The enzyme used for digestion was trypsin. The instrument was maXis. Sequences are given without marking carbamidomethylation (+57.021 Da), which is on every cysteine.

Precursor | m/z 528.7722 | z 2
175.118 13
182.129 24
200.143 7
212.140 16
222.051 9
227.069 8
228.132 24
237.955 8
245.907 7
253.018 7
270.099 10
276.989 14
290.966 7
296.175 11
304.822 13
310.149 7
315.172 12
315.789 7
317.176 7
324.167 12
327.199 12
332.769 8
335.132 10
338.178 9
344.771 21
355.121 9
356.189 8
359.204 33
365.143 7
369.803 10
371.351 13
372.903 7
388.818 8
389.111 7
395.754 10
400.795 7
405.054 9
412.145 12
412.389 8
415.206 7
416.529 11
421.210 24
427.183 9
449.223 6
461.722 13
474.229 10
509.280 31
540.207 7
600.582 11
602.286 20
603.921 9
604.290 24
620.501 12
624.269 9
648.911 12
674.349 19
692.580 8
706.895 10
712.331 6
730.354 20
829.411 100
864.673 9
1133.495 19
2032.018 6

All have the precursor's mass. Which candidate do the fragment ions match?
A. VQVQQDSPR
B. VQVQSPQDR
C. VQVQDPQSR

VQVQQDSPR, choice A. Matched b and y fragment ions: 9 for A, 7 for B and 7 for C.

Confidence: 99%
Interpreted peaks: 175.118 y1, 200.143 a2, 228.132 b2, 327.199 b3, 356.189 internal-QVQ, 359.204 y3, 415.206 y7(2+), 474.229 y4, 602.286 y5, 712.331 y6-H2O, 730.354 y6, 829.411 y7